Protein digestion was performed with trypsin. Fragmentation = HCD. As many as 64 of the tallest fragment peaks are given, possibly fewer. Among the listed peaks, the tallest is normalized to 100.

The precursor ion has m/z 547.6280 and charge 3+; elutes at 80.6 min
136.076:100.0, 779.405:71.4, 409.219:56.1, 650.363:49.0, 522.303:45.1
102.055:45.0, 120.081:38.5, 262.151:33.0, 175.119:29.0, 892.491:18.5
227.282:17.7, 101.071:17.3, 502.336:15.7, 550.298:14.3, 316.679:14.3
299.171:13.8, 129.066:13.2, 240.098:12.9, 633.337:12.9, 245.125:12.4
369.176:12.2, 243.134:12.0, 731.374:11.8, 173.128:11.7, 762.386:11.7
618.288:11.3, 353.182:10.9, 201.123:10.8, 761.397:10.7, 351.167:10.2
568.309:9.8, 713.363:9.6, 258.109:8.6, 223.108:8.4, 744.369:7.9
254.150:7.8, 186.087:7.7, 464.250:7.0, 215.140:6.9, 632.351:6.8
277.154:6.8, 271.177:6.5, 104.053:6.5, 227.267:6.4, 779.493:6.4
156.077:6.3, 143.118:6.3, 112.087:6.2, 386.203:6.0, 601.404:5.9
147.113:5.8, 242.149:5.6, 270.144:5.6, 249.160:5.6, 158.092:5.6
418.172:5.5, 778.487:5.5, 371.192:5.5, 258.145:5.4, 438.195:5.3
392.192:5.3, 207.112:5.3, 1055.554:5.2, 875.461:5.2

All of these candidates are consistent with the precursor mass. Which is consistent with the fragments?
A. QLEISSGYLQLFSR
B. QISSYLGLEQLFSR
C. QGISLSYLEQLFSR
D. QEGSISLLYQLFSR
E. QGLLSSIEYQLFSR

C: QGISLSYLEQLFSR. Matched b and y ions by option: 7 for A, 8 for B, 11 for C, 6 for D and 8 for E.

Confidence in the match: confident
Labelled peaks: a1+ = 101.071 | E immonium = 102.055 | R-NH3 immonium = 112.087 | F immonium = 120.081 | Y immonium = 136.076 | a2+ = 158.092 | int(IS-CO) = 173.128 | y1+ = 175.119 | b2+ = 186.087 | int(IS) = 201.123 | int(LE-CO) = 215.140 | int(EQ-H2O) = 240.098 | int(QL) = 242.149 | int(LE) = 243.134 | y2-NH3+ = 245.125 | int(YL-CO) = 249.160 | int(EQ) = 258.109 | int(GIS) = 258.145 | y2+ = 262.151 | a3+ = 271.177 | int(YL) = 277.154 | b3+ = 299.171 | y5-H2O++ = 316.679 | int(LEQ-H2O) = 353.182 | b4-NH3+ = 369.176 | int(LEQ) = 371.192 | b4+ = 386.203 | y3-NH3+ = 392.192 | y3+ = 409.219 | y4+ = 522.303 | b6-H2O+ = 568.309 | y5-H2O+ = 632.351 | y5-NH3+ = 633.337 | y5+ = 650.363 | b7-H2O+ = 731.374 | y6-H2O+ = 761.397 | y6+ = 779.405 | y7-NH3+ = 875.461 | y7+ = 892.491 | y8+ = 1055.554